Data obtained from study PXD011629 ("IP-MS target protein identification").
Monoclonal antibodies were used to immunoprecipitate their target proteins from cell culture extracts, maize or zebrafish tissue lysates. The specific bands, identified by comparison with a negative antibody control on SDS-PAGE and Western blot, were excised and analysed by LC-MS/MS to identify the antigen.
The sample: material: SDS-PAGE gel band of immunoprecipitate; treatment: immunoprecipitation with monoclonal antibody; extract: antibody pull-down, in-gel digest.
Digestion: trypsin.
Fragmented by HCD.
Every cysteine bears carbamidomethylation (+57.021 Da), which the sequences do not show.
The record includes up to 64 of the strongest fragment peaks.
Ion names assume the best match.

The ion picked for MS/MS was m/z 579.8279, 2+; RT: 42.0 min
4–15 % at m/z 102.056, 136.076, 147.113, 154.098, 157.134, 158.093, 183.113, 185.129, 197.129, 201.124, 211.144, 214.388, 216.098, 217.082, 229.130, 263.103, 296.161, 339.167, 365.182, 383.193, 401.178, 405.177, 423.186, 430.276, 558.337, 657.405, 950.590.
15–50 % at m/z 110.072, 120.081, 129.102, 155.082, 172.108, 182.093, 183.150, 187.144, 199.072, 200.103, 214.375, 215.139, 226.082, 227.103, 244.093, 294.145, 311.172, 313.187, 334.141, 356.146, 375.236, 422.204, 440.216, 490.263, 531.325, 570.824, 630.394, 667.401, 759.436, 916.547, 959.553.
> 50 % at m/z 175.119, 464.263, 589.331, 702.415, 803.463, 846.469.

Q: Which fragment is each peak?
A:
- 175.119: y1+ +R
- 430.276: y4+ +AAL
- 531.325: y5+ +T
- 630.394: y6+ +V
- 759.436: y7+ +E
- 846.469: y8+ +S
- 959.553: y9+ +L
- 200.103: b2+ +QA
- 313.187: b3+ +L
- 158.093: y1-NH3+
- 182.093: b2-H2O+
- 296.161: b3-NH3+
- 383.193: b4-NH3+
- 172.108: a2+
- 570.824: precursor-H2O++
- 102.056: imm E

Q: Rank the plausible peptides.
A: {"QALSEVTAALR": 0.99}

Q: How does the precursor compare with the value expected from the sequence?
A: Expected m/z 579.8275; deviation +0.7 ppm.

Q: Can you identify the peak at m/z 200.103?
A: The ion b2+ accounts for m/z 200.103: the first 2 residues (QA), charge 1+.

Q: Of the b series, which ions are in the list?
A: b2 and b3.